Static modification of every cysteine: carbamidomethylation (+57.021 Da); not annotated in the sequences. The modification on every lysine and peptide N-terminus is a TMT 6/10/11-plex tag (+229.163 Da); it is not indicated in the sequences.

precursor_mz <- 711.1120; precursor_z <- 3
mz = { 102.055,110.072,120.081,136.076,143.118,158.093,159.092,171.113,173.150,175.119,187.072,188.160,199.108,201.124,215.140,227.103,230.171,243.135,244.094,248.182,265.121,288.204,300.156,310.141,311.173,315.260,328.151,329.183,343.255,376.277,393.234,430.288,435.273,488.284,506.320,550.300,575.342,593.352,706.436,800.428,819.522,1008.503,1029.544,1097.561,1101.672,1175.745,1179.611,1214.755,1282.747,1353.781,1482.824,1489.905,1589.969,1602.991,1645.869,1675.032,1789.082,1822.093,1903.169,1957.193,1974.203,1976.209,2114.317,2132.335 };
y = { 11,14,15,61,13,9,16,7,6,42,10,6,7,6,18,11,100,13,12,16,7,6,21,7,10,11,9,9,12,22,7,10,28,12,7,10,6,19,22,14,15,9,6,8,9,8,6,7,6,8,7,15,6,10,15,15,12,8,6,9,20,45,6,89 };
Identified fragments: y1+ +R (175.119); y2+ +L (288.204); y15+ (1789.082); b1+ +L (343.255); b2+ +S (430.288); b7+ (1175.745); b10+ +LNS (1489.905); b11+ +L (1602.991); y1-NH3+ (158.093); a1+ (315.260); tag ion (230.171)
Putative IDs:
* LSLSTSKLNSLAIGLR - highly likely
Molecular formula: C89[13C]8H173N23[15N]2O27; Calculated mass: 2130.3142 Da; Error: -0.0 ppm; Explained intensity: 24%; Bonds covered: 7 of 15; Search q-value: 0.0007; Source protein: Delta-1-pyrroline-5-carboxylate synthase (ALDH18A1, P54886); Position in protein: 426-441; Measured neutral mass: 2130.314 Da; Order not shown by the fragments: L3-K7, L8-S10, A12-G14

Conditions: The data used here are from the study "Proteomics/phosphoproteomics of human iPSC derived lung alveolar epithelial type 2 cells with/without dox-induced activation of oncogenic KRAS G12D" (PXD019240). Taxonomy: Homo sapiens. Experimental condition: strain: iPSC line with NKX2-1 GFP and SFTPC tdTomato reporters; material: iPSC-derived alveolar epithelial type 2 cells; genotype: doxycycline-inducible KRAS G12D in AAVS1; extract: whole proteome; tmt mix: doxycycline vs vehicle. The protease here was trypsin. Instrument | Q Exactive HF-X. Note that fragments of known charge are reported as if singly charged.